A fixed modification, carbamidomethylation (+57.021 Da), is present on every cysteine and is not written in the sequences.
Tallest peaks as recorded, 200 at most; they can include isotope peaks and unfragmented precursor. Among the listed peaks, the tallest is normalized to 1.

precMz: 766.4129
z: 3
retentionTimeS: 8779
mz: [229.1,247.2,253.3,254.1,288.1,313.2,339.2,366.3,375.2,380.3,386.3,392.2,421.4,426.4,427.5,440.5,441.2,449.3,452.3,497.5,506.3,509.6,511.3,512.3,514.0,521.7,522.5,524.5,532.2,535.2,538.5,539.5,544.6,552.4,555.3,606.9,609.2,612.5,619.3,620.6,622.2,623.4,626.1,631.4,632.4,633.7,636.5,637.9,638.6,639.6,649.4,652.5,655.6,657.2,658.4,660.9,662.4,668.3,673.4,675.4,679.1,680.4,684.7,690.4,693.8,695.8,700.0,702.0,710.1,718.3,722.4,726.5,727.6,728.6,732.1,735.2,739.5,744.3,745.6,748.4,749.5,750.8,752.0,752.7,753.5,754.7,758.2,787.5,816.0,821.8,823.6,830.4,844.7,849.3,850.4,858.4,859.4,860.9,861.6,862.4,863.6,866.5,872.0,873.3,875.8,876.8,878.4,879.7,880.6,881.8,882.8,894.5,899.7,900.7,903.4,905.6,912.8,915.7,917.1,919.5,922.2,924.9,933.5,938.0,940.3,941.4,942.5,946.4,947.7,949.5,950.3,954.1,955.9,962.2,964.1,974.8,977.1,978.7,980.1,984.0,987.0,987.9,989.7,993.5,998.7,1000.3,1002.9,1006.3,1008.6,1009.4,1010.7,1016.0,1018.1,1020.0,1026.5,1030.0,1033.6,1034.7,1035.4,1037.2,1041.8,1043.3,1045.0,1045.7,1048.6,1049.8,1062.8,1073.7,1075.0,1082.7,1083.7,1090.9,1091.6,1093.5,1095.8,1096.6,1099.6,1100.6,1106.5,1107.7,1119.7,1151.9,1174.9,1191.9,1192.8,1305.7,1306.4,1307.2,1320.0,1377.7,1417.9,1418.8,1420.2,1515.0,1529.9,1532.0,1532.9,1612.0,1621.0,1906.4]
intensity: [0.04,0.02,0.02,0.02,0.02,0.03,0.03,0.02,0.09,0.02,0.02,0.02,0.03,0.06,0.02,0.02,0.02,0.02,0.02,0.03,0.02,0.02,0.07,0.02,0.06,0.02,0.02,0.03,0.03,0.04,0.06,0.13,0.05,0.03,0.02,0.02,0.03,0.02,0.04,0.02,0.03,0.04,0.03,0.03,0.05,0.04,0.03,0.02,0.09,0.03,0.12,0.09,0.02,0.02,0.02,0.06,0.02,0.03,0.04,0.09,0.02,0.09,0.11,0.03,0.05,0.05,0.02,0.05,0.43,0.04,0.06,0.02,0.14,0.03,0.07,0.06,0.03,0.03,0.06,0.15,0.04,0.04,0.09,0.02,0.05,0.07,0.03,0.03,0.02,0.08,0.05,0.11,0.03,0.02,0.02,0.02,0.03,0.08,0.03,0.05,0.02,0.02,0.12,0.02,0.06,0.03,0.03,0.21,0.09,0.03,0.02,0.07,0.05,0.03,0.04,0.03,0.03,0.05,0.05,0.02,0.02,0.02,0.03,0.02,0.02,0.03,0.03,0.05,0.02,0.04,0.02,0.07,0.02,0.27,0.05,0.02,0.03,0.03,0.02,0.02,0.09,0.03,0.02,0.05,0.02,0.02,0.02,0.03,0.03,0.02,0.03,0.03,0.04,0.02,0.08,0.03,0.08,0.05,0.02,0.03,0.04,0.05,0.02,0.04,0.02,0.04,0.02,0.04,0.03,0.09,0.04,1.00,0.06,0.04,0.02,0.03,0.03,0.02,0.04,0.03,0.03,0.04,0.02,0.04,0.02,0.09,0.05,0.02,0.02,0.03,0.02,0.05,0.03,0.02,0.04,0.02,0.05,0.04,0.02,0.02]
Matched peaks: 247.2 [y2], 375.2 [y3], 538.5 [y4], 652.5 [y5], 879.7 [y7], 830.4 [y13(2+)], 539.5 [b5], 638.6 [b6], 899.7 [b8], 1191.9 [b10], 1305.7 [b11], 1418.8 [b12], 710.1 [b12(2+)], 1532.0 [b13], 962.2 [b16(2+)], 1090.9 [b18(2+)], 748.4 [y6-H2O], 821.8 [y13-H2O(2+)], 639.6 [b6 iso1], 900.7 [b8 iso1], 1192.8 [b10 iso1]
Putative IDs:
- VLINVVNFYENLLNNYKEV: firm
PTMs: none; Precursor mass error: +2.8 ppm; Share of listed intensity explained: 32%; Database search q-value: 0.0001; Protein match: Hippurate hydrolase (hipO, A0A0H3K820); Protein's organism: Staphylococcus aureus

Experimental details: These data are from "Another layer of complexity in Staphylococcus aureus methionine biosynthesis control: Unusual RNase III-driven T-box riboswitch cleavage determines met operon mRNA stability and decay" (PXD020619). The sample comes from Staphylococcus aureus subsp. aureus str. Newman. Proteins were digested with trypsin. Fragmented by CID. Fragment masses are of low resolution, good to about 0.5 m/z.